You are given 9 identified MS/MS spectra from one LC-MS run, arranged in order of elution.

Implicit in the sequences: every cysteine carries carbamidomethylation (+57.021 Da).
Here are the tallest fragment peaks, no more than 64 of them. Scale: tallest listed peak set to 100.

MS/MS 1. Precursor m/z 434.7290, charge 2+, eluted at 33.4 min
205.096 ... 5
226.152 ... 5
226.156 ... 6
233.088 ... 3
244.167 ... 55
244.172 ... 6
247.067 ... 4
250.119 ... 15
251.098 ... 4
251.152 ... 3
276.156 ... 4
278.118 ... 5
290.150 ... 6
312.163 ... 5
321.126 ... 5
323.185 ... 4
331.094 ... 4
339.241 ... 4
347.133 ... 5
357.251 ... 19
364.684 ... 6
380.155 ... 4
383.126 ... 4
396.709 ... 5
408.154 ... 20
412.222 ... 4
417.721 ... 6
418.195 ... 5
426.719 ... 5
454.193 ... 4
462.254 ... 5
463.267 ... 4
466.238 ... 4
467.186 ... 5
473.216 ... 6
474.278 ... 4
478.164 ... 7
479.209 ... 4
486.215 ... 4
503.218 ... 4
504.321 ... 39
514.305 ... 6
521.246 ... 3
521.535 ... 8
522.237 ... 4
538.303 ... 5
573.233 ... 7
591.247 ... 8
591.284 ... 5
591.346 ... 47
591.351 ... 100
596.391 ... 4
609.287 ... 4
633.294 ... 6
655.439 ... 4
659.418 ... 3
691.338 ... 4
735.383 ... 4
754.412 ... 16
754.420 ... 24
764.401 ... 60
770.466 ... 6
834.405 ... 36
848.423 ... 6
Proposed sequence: NYSFIPK (99%)
Elemental formula: C42H61N9O11
Intensity explained: 38%
Cleavages seen: 5 of 6
Taxon: Chryseobacterium nematophagum
Explained peaks:
226.156 y2-H2O
244.167 y2
250.119 a2
278.118 b2
339.241 y3-H2O
347.133 b3-H2O
357.251 y3
504.321 y4
591.351 y5
754.412 y6

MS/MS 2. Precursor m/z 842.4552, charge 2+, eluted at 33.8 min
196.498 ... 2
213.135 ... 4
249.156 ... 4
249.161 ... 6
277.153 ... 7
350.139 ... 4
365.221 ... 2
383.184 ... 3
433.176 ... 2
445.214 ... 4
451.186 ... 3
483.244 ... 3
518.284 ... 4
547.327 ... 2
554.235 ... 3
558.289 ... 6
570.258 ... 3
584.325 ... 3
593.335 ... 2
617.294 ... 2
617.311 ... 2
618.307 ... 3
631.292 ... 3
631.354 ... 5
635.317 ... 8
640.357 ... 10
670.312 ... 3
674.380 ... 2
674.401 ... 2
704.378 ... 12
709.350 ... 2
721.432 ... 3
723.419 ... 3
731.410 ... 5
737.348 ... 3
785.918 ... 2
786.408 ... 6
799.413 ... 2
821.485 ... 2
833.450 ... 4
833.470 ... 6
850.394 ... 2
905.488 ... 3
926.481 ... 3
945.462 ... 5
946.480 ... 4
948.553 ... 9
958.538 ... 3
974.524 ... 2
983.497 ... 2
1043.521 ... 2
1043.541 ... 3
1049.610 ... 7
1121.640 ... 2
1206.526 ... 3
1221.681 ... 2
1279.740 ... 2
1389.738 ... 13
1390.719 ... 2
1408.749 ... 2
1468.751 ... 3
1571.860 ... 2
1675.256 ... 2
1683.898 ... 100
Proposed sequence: IYEGTATQVKEVFAK (99%)
Elemental formula: C77H122N18O24
Intensity explained: 60%
Cleavages seen: 8 of 14
Explained peaks:
249.161 a2
277.153 b2
350.139 int(YEG)
365.221 y3
445.214 b4-H2O
451.186 int(YEGT)
593.335 y5
617.294 b6-H2O
631.354 y12-NH3²⁺
635.317 b6
704.378 y13²⁺
721.432 y6
785.918 y14²⁺
833.450 precursor-H2O²⁺
945.462 b9-H2O
948.553 y8
1049.610 y9
1221.681 y11
1389.738 y13-H2O
1390.719 y13-NH3
1683.898 precursor

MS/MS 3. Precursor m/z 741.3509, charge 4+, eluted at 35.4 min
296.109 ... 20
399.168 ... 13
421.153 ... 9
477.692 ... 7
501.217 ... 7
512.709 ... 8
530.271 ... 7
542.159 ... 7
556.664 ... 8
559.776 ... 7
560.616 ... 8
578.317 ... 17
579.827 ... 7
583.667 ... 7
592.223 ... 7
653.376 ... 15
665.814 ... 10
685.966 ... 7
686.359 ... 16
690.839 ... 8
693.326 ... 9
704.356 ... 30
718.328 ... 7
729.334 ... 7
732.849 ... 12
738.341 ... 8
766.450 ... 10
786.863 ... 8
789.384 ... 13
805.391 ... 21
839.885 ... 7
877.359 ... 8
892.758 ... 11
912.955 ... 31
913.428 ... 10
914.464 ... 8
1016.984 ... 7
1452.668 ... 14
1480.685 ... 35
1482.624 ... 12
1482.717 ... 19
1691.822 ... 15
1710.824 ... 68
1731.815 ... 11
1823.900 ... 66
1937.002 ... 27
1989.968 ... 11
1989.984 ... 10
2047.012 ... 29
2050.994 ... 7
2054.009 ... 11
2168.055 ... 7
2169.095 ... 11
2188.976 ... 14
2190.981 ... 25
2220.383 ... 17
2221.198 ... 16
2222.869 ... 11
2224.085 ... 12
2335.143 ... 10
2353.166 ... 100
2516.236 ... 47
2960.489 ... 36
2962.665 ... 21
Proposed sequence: ANTCYPSTMIITSDHDDRVVPAHSFK (90%)
Elemental formula: C127H196N36O42S2
Intensity explained: 43%
Cleavages seen: 11 of 25
Explained peaks:
421.153 int(CYP)
578.317 y10²⁺
592.223 b5-H2O
686.359 y6
704.356 y12²⁺
805.391 y14²⁺
877.359 b8-H2O
892.758 y23³⁺
1710.824 y15
1823.900 y16
1937.002 y17
2050.994 y18-NH3
2169.095 y19
2335.143 y21-H2O
2353.166 y21
2516.236 y22

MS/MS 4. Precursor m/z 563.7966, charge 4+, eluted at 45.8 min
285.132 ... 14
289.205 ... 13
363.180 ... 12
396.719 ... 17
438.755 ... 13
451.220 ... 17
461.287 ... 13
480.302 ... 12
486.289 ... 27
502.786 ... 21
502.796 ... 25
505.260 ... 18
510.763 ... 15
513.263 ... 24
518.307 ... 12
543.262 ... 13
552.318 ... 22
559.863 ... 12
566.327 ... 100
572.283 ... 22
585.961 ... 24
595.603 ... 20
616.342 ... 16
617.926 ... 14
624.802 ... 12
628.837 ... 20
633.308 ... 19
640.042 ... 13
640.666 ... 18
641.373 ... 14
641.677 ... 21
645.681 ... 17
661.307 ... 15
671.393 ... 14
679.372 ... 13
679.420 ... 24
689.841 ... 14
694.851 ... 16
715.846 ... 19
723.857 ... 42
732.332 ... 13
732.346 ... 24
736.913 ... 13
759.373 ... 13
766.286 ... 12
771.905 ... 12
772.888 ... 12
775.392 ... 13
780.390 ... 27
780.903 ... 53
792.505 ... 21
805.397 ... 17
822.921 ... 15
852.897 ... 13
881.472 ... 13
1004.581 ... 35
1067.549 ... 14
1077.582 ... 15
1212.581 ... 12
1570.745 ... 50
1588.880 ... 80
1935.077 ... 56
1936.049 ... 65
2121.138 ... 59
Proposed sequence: MWAFQHFTAKPDIISFGKK (90%)
Elemental formula: C108H158N26O25S
Intensity explained: 31%
Cleavages seen: 7 of 18
Explained peaks:
461.287 y4-H2O
502.796 y9²⁺
566.327 y5
624.802 b10²⁺
645.681 y17³⁺
679.420 y6
792.505 y7
1004.581 y9
1588.880 y14
1935.077 y17
2121.138 y18

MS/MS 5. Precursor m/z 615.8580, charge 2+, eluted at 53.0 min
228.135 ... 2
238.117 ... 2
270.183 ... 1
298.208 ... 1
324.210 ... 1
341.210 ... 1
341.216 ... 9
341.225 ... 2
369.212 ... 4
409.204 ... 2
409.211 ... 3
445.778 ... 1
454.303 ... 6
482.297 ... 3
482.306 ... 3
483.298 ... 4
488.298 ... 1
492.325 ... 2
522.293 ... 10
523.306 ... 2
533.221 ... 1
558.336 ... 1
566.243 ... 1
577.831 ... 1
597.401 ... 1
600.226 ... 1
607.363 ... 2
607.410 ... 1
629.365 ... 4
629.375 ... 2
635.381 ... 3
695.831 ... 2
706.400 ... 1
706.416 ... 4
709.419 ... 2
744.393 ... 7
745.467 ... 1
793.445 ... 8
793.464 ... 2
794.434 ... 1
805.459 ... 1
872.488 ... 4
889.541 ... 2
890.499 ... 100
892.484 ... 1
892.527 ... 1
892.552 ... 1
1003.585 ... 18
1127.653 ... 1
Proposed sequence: NLIPSALLFDK (99%)
Elemental formula: C58H95N13O16
Intensity explained: 73%
Cleavages seen: 7 of 10
Explained peaks:
228.135 b2
341.216 b3
369.212 int(IPSA)
409.211 y3
482.297 int(PSALL)
522.293 y4
629.365 int(PSALLF)
635.381 y5
706.416 y6
709.419 b7
793.445 y7
872.488 y8-H2O
890.499 y8
1003.585 y9

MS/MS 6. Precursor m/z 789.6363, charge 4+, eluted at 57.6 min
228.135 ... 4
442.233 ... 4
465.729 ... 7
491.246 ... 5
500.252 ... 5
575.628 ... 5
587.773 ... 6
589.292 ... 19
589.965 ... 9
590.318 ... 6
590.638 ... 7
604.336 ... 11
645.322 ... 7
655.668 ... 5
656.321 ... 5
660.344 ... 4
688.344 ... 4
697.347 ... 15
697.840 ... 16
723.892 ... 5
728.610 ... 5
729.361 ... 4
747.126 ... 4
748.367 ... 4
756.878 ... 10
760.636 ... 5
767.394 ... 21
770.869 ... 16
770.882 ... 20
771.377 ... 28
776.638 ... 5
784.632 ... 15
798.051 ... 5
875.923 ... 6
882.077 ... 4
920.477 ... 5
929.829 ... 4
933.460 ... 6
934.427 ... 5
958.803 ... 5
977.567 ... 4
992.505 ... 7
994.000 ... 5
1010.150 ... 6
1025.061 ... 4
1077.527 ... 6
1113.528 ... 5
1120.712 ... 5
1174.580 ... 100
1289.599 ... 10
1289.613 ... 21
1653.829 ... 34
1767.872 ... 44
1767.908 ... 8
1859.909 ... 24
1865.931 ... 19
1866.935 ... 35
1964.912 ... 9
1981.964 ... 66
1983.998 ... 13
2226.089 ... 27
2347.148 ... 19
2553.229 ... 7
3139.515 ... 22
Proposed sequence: KAANSFAEDKPAYFLNVDPFYYIQTDK (90%)
Elemental formula: C148H211N33O44
Intensity explained: 55%
Cleavages seen: 12 of 26
Explained peaks:
228.135 int(LN)
442.233 int(LNVD)
465.729 y7²⁺
491.246 y4
589.965 b16³⁺
604.336 y5
688.344 b13-H2O²⁺
697.347 b13²⁺
767.394 y6
770.869 b14²⁺
771.377 b14²⁺ isotope
875.923 b16-NH3²⁺
934.427 b9
1077.527 y8
1174.580 y9
1289.599 y10
1653.829 b15
1767.872 b16
1866.935 b17
1981.964 b18
2226.089 b20

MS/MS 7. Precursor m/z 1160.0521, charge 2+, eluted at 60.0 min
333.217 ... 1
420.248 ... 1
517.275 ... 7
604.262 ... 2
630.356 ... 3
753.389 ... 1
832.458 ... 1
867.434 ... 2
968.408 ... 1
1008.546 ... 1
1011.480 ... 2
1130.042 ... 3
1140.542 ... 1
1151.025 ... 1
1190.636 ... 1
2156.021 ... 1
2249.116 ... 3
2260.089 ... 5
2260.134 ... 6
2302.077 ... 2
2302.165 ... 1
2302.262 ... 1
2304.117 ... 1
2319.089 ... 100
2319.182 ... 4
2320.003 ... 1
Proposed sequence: YPDVEYAEVLESMYLPASSR (90%)
Elemental formula: C104H155N23O35S
Intensity explained: 76%
Cleavages seen: 6 of 19
Taxon: Chryseobacterium nematophagum
Explained peaks:
517.275 y5
604.262 b5
630.356 y6
1011.480 y9
1140.542 y10
1151.025 precursor-H2O²⁺
2156.021 y19
2319.089 precursor

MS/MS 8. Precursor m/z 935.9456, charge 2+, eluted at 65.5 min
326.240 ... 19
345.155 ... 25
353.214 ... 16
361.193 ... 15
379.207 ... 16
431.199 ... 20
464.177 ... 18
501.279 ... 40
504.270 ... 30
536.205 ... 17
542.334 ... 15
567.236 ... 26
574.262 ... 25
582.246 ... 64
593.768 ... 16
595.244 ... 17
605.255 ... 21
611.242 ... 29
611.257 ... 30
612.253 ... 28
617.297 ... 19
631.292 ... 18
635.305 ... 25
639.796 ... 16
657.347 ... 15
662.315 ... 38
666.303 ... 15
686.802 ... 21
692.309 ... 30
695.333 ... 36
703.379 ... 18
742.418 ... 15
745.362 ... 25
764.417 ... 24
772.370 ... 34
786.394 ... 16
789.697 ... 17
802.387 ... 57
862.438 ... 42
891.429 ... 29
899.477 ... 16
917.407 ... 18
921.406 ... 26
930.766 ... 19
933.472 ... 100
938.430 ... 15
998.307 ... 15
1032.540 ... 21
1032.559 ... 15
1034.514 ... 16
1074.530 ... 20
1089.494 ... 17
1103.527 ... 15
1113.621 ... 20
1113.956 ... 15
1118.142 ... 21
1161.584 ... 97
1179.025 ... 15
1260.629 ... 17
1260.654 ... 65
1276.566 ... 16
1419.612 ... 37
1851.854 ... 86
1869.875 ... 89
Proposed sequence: SFDNFVEVANIMDELK (99%)
Elemental formula: C83H127N19O28S
Intensity explained: 29%
Cleavages seen: 8 of 15
Taxon: Chryseobacterium nematophagum
Explained peaks:
464.177 b4
504.270 y4
611.242 b5
617.297 y5-H2O
635.305 y5
692.309 b6-H2O
862.438 y7
921.406 b8-NH3
933.472 y8
938.430 b8
1032.540 y9
1161.584 y10
1260.654 y11

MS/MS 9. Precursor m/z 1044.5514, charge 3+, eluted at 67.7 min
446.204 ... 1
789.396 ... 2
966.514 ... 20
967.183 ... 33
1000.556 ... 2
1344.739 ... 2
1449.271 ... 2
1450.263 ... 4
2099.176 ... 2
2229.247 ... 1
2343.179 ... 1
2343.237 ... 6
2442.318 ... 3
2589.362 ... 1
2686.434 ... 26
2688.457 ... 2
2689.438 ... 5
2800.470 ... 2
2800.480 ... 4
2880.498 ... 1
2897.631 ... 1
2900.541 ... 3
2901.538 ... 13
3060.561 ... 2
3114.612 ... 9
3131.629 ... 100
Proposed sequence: AYPNPFVDEVTISDIANVNKVLVNDISGK (90%)
Elemental formula: C140H223N35O46
Intensity explained: 68%
Cleavages seen: 9 of 28
Taxon: Chryseobacterium nematophagum
Explained peaks:
446.204 b4
789.396 b7
966.514 y27³⁺
1000.556 y19²⁺
1449.271 y27²⁺
2099.176 y20
2343.237 y22
2442.318 y23
2589.362 y24
2686.434 y25
2800.470 y26
2880.498 y27-NH3
3060.561 y28
3131.629 precursor

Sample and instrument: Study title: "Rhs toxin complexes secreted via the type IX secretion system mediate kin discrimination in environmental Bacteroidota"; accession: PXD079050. The analysed material came from Chryseobacterium nematophagum. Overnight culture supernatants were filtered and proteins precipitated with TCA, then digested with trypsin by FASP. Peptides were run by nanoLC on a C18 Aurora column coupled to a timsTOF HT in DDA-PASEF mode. Sample details: material: culture supernatant (secreted proteins); genotype: wild type; time: overnight culture; extract: TCA precipitation. The protein sample was treated with trypsin for digestion. The spectra were recorded on timsTOF HT.